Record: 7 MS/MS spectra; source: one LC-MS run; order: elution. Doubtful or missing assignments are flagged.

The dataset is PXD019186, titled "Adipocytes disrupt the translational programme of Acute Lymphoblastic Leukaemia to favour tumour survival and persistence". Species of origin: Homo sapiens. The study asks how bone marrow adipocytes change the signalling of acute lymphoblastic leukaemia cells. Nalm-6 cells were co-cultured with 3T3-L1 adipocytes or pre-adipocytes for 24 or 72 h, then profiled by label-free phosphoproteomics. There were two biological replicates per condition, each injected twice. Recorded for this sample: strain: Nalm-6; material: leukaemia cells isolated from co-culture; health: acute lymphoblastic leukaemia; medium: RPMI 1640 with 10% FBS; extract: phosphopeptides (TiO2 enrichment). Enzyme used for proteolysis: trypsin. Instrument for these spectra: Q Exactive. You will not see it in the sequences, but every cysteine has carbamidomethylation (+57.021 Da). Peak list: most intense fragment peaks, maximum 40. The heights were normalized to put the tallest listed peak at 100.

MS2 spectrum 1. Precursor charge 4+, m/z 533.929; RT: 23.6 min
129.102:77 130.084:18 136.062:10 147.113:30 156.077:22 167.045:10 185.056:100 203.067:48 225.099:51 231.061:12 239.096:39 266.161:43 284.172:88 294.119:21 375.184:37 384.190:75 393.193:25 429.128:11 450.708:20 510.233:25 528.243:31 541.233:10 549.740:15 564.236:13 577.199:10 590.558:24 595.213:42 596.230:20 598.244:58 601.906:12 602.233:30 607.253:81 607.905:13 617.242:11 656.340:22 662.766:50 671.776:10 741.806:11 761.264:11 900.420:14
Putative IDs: {"DDSHS(ph)AEDS(ph)EDEKEDHK": 0.60, "DDS(ph)HSAEDS(ph)EDEKEDHK": 0.35}
Measured neutral mass: 2131.687 Da
Ions assigned for the first candidate:
y1: 147.113
y2: 284.172
y4: 528.243
y5: 656.340
y6(2+): 393.193
y7(2+): 450.708
b2: 231.061
y1-18: 129.102
y1-17: 130.084
y2-18: 266.161
y4-18: 510.233
y6-18(2+): 384.190
y9-98(2+): 549.740
y10-98(2+): 607.253
y11-98(2+): 671.776
b6-98: 595.213
a2: 203.067
int(SH): 225.099

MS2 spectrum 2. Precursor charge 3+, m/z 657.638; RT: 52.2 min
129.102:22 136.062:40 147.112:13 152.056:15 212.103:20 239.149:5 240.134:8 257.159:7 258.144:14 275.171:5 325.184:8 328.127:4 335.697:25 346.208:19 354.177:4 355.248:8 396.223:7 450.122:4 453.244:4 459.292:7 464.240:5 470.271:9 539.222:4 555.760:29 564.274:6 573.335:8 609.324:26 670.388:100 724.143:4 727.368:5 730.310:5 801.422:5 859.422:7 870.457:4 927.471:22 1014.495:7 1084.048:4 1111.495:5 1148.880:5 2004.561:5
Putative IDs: {"KQNVSTSNSGS(ph)MPNLAQK": 0.95, "KQNVSTSNS(ph)GSMPNLAQK": 0.05}
Molecular formula: C76H132N25O32PS | Measured neutral mass: 1969.892 Da
Ions assigned for the first candidate:
y1: 147.112
y2: 275.171
y3: 346.208
y4: 459.292
y5: 573.335
y6: 670.388
y6(2+): 335.697
y7: 801.422
b2: 257.159
b4: 470.271
b8: 859.422
y1-18: 129.102
y2-17: 258.144
y9-98: 927.471
y9-98(2+): 464.240
y10-98: 1014.495
b2-18: 239.149
b2-17: 240.134
b3-17: 354.177
b4-17: 453.244
b7-18: 727.368
int(PN): 212.103
int(PNL): 325.184
int(PNLA): 396.223

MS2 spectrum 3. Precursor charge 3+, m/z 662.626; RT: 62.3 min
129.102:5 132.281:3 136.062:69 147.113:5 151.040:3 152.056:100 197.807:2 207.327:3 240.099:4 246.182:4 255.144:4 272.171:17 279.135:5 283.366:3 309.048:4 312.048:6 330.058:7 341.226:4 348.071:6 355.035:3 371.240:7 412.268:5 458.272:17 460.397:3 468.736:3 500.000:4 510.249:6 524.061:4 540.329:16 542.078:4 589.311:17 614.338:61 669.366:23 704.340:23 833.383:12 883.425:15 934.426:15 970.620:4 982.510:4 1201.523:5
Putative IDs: {"RLAAQES(ph)SETEDMSVPR": 0.50, "RLAAQESS(ph)ETEDMSVPR": 0.45}
Measured neutral mass: 1984.856 Da
Ions assigned for the first candidate:
y2: 272.171
y3: 371.240
y4: 458.272
y5: 589.311
y6: 704.340
y7: 833.383
y8: 934.426
b3: 341.226
b4: 412.268
b5: 540.329
b6: 669.366
y2-17: 255.144

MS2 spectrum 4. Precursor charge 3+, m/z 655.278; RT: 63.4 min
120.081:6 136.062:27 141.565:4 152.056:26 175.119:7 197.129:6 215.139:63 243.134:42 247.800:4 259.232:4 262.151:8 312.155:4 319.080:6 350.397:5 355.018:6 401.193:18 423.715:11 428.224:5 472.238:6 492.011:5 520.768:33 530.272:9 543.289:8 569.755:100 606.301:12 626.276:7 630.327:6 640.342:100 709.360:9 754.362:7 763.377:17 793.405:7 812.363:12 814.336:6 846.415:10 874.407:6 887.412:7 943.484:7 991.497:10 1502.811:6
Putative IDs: {"LESSDLT(ph)PPHS(ph)PPPSSR": 0.65, "LES(ph)SDLTPPHS(ph)PPPSSR": 0.20, "LESS(ph)DLTPPHS(ph)PPPSSR": 0.10}
Measured neutral mass: 1962.812 Da
Ions assigned for the first candidate:
y1: 175.119
y2: 262.151
y5: 543.289
y6: 640.342
y10(2+): 569.755
b2: 243.134
y4-18: 428.224
y7-98: 709.360
y8-98: 846.415
y8-98(2+): 423.715
y9-98(2+): 472.238
y10-98(2+): 520.768
y15-98(2+): 812.363
b3-18: 312.155
a2: 215.139

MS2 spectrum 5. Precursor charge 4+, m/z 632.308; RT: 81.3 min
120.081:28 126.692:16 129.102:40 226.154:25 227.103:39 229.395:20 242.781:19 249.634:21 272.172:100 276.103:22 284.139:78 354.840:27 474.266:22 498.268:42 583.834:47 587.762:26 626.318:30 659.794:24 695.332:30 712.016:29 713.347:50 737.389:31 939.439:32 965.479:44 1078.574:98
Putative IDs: {"KPSPSESPEPWKPFPAVS(ph)PEPR": 0.90}
Molecular formula: C113H169N28O36P | Measured neutral mass: 2525.203 Da
Ions assigned:
y2: 272.172
y4: 498.268
y4(2+): 249.634
b2: 226.154
b6: 626.318
b7: 713.347
b9: 939.439
y7-98: 737.389
y10-98: 1078.574
b7-18: 695.332
int(PE): 227.103
int(PW): 284.139
immonium F: 120.081

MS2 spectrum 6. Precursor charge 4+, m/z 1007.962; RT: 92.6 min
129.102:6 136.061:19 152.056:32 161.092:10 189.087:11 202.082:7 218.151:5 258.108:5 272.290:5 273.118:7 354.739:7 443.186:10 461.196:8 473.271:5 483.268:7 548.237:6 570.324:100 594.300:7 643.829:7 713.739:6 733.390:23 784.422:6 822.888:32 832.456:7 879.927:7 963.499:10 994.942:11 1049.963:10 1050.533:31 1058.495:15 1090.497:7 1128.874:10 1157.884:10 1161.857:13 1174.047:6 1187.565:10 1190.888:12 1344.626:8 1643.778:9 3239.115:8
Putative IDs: {"TSSNASTISGRLS(ph)PIMTEQDDLGEGDVHSMVYPPSAAK": 0.60, "TSSNASTIS(ph)GRLSPIMTEQDDLGEGDVHSMVYPPSAAK": 0.10, "TSSNAST(ph)ISGRLSPIMTEQDDLGEGDVHSMVYPPSAAK": 0.05, "TSSNASTISGRLSPIMT(ph)EQDDLGEGDVHSMVYPPSAAK": 0.05, "none of these": 0.20}
Measured neutral mass: 4027.819 Da
Ions assigned for the first candidate:
y2: 218.151
y5: 473.271
y6: 570.324
y7: 733.390
y8: 832.456
y9: 963.499
y10: 1050.533
y11: 1187.565
y11(2+): 594.300
y12(2+): 643.829
y16(2+): 822.888
y20(2+): 1058.495
b2: 189.087
b5: 461.196
b6: 548.237
y1-18: 129.102
y20-17(2+): 1049.963
b3-18: 258.108
b5-18: 443.186
a2: 161.092
int(SN): 202.082
int(SNA): 273.118

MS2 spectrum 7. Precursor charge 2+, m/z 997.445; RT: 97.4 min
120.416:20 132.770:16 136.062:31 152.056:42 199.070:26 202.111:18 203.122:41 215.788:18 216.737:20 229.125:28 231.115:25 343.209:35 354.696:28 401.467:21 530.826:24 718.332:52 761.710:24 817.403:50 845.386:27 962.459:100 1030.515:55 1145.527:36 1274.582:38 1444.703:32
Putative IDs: {"VPS(ph)WGLEDNVVCSQPAR": 0.90}
Molecular formula: C82H129N24O30PS | Measured neutral mass: 1992.875 Da
Ions assigned:
y3: 343.209
y6: 718.332
y7: 817.403
y9: 1030.515
y10: 1145.527
y11: 1274.582
y13: 1444.703